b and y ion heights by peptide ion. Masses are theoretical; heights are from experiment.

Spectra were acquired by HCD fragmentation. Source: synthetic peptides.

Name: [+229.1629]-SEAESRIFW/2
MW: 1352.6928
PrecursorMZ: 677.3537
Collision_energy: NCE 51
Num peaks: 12
205.097 22 y1
317.202 30 b1
352.166 10 y2
445.232 5 b6²⁺
446.245 100 b2
454.735 3 y7²⁺
517.282 59 b3
575.309 3 b8²⁺
621.351 2 y4
646.325 59 b4
708.383 5 y5
733.357 20 b5

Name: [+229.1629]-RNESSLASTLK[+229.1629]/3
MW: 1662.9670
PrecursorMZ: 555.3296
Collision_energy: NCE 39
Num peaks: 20
193.639 8 b1²⁺
250.661 9 b2²⁺
315.182 17 b3²⁺
358.698 15 b4²⁺
376.276 100 y1
386.271 13 b1
402.214 47 b5²⁺
458.756 26 b6²⁺
489.360 49 y2
494.275 15 b7²⁺
500.314 6 b2
537.791 6 b8²⁺
590.407 17 y3
629.357 6 b3
677.440 27 y4
716.389 6 b4
748.477 14 y5
803.421 17 b5
916.505 9 b6
987.542 7 b7

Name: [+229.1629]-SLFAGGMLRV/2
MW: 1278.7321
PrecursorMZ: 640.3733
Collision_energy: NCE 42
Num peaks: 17
118.086 2 y1
274.187 8 y2
317.202 64 b1
387.271 5 y3
430.286 45 b2
575.333 3 y5
577.355 40 b3
581.834 14 b9²⁺
632.355 11 y6
648.392 20 b4
703.392 16 y7
705.413 19 b5
762.435 100 b6
850.460 19 y8
893.475 43 b7
963.544 14 y9
1006.559 10 b8

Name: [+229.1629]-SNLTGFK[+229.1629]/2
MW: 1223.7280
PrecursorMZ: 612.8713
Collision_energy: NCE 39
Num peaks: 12
317.202 71 b1
376.276 89 y1
431.245 100 b2
523.344 29 y2
544.329 67 b3
580.366 87 y3
645.377 46 b4
681.413 78 y4
702.398 31 b5
794.497 23 y5
849.467 20 b6
908.540 23 y6

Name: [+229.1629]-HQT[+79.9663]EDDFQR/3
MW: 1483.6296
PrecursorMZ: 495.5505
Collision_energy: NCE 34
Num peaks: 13
175.119 29 y1
184.118 13 b1²⁺
225.627 3 y3²⁺
248.147 31 b2²⁺
303.178 15 y2
367.229 100 b1
450.246 45 y3
460.689 12 b5²⁺
495.288 29 b2
565.273 36 y4
680.300 56 y5
809.342 26 y6
920.371 6 b5

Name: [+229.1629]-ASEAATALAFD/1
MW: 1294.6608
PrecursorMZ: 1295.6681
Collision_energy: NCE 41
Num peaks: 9
281.113 2 y2
301.207 40 b1
388.239 36 b2
517.282 100 b3
588.319 81 b4
659.356 62 b5
760.404 44 b6
831.441 17 b7
944.525 3 b8

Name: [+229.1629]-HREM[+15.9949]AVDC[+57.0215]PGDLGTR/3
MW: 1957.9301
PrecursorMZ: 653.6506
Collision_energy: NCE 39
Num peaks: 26
175.119 19 y1
262.169 4 b2²⁺
276.167 2 y2
326.690 7 b3²⁺
333.188 6 y3
358.190 11 y7²⁺
367.229 5 b1
400.208 3 b4²⁺
435.726 4 b5²⁺
438.206 3 y8²⁺
446.272 100 y4
485.261 3 b6²⁺
523.330 1 b2
542.774 27 b7²⁺
561.299 4 y5
618.321 16 y6
622.789 9 b8²⁺
699.826 1 b10²⁺
715.373 42 y7
757.340 19 b11²⁺
842.393 1 b13²⁺
875.404 38 y8
892.917 1 b14²⁺
990.431 11 y9
1089.499 3 y10
1160.536 2 y11

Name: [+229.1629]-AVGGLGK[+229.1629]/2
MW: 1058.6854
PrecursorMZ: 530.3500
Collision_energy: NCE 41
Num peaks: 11
301.207 100 b1
376.276 55 y1
400.276 49 b2
433.297 43 y2
457.297 12 b3
514.319 26 b4
546.381 8 y3
603.403 21 y4
627.403 22 b5
660.424 72 y5
759.493 51 y6

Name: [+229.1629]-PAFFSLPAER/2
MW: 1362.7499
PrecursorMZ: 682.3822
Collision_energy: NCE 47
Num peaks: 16
175.119 100 y1
304.162 6 y2
327.223 4 b1
375.199 3 y3
398.260 47 b2
472.251 42 y4
545.328 56 b3
585.336 7 y5
672.367 10 y6
692.397 35 b4
779.429 35 b5
819.436 8 y7
892.513 5 b6
966.504 4 y8
1037.542 5 y9
1189.646 3 b9

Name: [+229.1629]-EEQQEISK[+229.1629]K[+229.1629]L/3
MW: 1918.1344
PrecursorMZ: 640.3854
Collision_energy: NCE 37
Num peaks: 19
359.213 83 b1
423.812 27 y3²⁺
467.328 62 y4²⁺
488.255 79 b2
489.360 46 y2
523.871 100 y5²⁺
588.392 27 y6²⁺
616.314 53 b3
652.421 39 y7²⁺
715.898 43 b8²⁺
716.450 62 y8²⁺
744.373 46 b4
780.972 75 y9²⁺
873.415 62 b5
933.650 43 y4
986.499 27 b6
1046.734 17 y5
1073.531 8 b7
1175.776 11 y6

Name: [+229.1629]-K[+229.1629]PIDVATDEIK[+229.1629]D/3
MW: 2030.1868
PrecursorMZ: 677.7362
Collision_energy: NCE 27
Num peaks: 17
294.218 19 b1²⁺
399.286 6 b3²⁺
456.800 100 b4²⁺
491.303 25 y2
506.334 25 b5²⁺
541.852 31 b6²⁺
587.428 6 b1
592.376 19 b7²⁺
604.387 12 y3
649.890 38 b8²⁺
714.411 31 b9²⁺
733.429 19 y4
770.953 12 b10²⁺
848.456 12 y5
949.504 12 y6
1020.541 6 y7
1119.609 19 y8

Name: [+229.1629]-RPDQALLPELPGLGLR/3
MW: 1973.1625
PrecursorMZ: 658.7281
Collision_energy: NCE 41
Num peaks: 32
175.119 22 y1
193.639 2 b1²⁺
288.203 2 y2
299.679 100 b3²⁺
306.695 9 y6²⁺
345.224 5 y3
363.708 39 b4²⁺
386.271 10 b1
399.227 68 b5²⁺
455.769 61 b6²⁺
458.309 5 y4
476.285 2 y9²⁺
483.324 1 b2
512.311 26 b7²⁺
515.330 17 y5
560.837 4 b8²⁺
598.351 27 b3
612.383 88 y6
625.359 14 b9²⁺
681.901 3 b10²⁺
725.467 37 y7
758.938 1 b12²⁺
797.447 26 b5
854.509 16 y8
910.531 30 b6
951.562 81 y9
1023.615 11 b7
1064.646 9 y10
1177.730 2 y11
1248.767 2 y12
1249.710 6 b9
1376.826 3 y13

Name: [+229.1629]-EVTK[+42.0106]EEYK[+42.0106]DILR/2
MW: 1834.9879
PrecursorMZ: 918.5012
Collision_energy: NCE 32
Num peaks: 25
175.119 57 y1
288.203 11 y2
359.213 90 b1
401.287 100 y3
458.281 49 b2
494.263 3 b6²⁺
516.314 12 y4
559.329 24 b3
660.848 3 b8²⁺
686.420 8 y5
718.361 3 b9²⁺
729.434 22 b4
849.483 23 y6
858.477 30 b5
978.525 16 y7
987.520 30 b6
1107.568 15 y8
1150.583 15 b7
1277.674 13 y9
1320.688 5 b8
1378.721 20 y10
1435.715 19 b9
1477.790 14 y11
1548.799 3 b10
1661.884 3 b11

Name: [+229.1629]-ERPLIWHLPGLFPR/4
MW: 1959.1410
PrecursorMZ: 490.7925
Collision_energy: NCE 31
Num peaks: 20
175.119 2 y1
258.161 1 b2²⁺
272.172 5 y2
343.703 53 y6²⁺
387.896 11 b7³⁺
400.245 1 y7²⁺
419.240 7 y3
419.771 2 b5²⁺
425.591 1 b8³⁺
476.949 2 b10³⁺
512.811 12 b6²⁺
532.324 8 y4
581.340 100 b7²⁺
589.346 31 y5
637.882 20 b8²⁺
686.398 69 y6
799.482 1 y7
838.535 2 b5
1024.614 11 b6
1161.673 1 b7